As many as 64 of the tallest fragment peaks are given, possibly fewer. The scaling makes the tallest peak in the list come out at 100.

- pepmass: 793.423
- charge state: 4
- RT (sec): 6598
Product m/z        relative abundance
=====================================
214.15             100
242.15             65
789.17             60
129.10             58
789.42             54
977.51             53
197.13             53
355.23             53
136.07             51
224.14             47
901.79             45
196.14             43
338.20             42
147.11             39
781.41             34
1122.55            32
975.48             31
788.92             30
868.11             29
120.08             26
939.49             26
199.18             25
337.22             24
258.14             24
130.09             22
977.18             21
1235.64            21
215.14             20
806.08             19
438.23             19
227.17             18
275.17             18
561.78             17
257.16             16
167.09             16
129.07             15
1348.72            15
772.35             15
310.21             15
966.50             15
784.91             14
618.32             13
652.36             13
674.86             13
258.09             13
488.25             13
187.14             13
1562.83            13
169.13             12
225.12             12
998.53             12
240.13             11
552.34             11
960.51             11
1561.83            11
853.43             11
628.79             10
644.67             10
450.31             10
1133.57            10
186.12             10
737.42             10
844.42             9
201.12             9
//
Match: QLLLTADDRVNPC(cam)IGGVILFH(cam)ETLYQK
Est. probability: 65%
Other possibilities: QLLLTADDRVNPC(cam)IGGVILFHE(cam)TLYQK [5%]; anything else [30%]
Too few site-determining ions to place the modification firmly.
Neutral mass: 3169.663 Da
Peak labels for the leading candidate:
120.08 imm F
129.10 y1-H2O
130.09 y1-NH3
136.07 imm Y
147.11 y1
187.14 int LT-CO
197.13 int LT-H2O
199.18 int LL-CO
214.15 a2
215.14 int LT
224.14 b2-H2O
225.12 b2-NH3
227.17 int LL
242.15 b2
257.16 y2-H2O
258.09 int PC(cam)
258.14 y2-NH3
275.17 y2
337.22 b3-H2O
338.20 b3-NH3
355.23 b3
438.23 y3
450.31 b4-H2O
488.25 y7++
552.34 b5-NH3
561.78 y8++
618.32 y9++
644.67 y16+++
652.36 y5
674.86 y10++
737.42 b7-H2O
781.41 y6
788.92 prec-H2O++++
789.17 prec-NH3++++
789.42 prec-NH3++++ isotope
806.08 y20+++
844.42 y21+++
853.43 b8-NH3
868.11 y22+++
901.79 y23+++
939.49 y24+++
966.50 y16++
975.48 y7
977.18 y25+++
1122.55 y8
1235.64 y9
1348.72 y10
1561.83 y13
1562.83 y13 isotope

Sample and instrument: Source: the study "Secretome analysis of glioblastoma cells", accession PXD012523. Sample species: Homo sapiens. Sample conditions: strain: LN308 glioblastoma cell line; material: conditioned medium (secretome); medium: serum-free DMEM; extract: ethanol-precipitated proteins, tryptic digest. The enzyme used for digestion was trypsin. Acquisition: HCD on Q Exactive.